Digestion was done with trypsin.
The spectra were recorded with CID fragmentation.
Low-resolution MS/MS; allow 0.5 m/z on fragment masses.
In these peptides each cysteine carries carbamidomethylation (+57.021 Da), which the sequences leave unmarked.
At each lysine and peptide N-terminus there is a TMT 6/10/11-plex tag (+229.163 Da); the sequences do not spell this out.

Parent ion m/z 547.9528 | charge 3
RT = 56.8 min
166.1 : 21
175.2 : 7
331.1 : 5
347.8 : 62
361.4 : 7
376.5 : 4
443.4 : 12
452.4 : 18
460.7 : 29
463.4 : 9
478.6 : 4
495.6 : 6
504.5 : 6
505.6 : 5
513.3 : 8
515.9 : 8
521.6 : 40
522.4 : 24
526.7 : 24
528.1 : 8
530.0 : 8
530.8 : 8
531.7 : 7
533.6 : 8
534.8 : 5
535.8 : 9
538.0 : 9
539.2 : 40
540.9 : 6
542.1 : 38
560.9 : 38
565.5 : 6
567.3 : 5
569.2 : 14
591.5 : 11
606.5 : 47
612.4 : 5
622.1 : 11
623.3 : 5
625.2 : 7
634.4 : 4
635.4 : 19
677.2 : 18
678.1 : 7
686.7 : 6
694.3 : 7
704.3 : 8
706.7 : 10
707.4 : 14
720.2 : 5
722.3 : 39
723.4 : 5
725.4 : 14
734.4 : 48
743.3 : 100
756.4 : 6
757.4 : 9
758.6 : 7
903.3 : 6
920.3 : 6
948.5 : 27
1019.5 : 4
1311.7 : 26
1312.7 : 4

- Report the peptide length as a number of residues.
  Residues: 11.

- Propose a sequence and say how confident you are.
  {"YEISPEAYERR": 0.99}

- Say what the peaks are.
  175.2 → y1
331.1 → y2
166.1 → y2^2+
623.3 → y4
694.3 → y5
347.8 → y5^2+
920.3 → y7
460.7 → y7^2+
560.9 → y9^2+
625.2 → y10^2+
635.4 → b3
722.3 → b4
948.5 → b6
1019.5 → b7
1311.7 → b9
734.4 → b10^2+
704.3 → b4-H2O
725.4 → b10-H2O^2+
542.1 → prec-H2O^3+
723.4 → b4 13C
1312.7 → b9 13C

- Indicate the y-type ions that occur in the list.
  y1, y2, y4, y5, y7, y9 and y10.

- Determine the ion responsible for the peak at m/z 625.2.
  Ion y10^2+ is the peak at m/z 625.2: the last 10 residues (EISPEAYERR), charge 2+.

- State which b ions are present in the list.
  b3, b4, b6, b7, b9 and b10.

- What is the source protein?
  Tubulin-folding cofactor B (Tbcb, Q9D1E6), residues 107 to 117.